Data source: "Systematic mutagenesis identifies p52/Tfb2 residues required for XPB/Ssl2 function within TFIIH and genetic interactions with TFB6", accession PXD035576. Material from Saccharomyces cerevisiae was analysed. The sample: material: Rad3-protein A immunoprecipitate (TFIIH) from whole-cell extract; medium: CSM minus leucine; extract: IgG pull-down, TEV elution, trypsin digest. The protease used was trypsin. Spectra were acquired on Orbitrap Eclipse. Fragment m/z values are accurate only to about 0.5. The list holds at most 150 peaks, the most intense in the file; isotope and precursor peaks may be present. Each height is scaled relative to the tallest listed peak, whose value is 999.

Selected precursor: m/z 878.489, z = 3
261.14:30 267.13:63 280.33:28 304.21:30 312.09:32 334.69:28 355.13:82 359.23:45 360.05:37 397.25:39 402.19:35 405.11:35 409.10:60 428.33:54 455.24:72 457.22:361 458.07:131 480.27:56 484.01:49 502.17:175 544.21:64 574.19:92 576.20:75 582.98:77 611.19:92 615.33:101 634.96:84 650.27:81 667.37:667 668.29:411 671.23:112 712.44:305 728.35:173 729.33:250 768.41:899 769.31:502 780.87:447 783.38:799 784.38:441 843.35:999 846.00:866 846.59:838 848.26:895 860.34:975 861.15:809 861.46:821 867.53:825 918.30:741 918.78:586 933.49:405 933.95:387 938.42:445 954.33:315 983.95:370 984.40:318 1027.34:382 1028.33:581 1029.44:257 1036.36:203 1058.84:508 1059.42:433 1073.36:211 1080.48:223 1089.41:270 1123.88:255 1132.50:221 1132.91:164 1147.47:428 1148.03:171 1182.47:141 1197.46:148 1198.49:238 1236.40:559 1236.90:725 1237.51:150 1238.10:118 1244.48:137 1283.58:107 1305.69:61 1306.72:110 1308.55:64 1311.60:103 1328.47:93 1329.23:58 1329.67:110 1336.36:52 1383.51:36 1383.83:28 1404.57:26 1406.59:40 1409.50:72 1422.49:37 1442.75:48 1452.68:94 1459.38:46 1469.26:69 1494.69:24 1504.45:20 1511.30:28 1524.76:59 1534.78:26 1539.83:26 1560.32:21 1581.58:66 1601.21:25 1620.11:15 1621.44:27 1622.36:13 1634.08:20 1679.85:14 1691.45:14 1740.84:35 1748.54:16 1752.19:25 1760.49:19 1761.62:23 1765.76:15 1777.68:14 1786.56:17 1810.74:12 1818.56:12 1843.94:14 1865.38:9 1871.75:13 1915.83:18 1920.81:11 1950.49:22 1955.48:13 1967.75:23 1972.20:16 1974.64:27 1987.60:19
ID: ILLDETHLKELFNEAVTPLPVNK (99%)
Taxon: Saccharomyces cerevisiae; Order not shown by the fragments: E5-L11, N13-E14, P18-L19, P20-V21
Peak labels:
ion	m/z
y2	261.14
a3	312.09
b4	455.24
y4	457.22
y4 isotope	458.07
y6	667.37
y7	768.41
y7 isotope	769.31
b14++	848.26
y8	867.53
b16++	933.49
y9	938.42
b17++	983.95
b19-H2O++ or b19-NH3++	1080.48
b19++	1089.41
y20++	1147.47
b22++	1244.48
b11	1305.69
y12-NH3	1311.60
y12	1328.47
b12	1452.68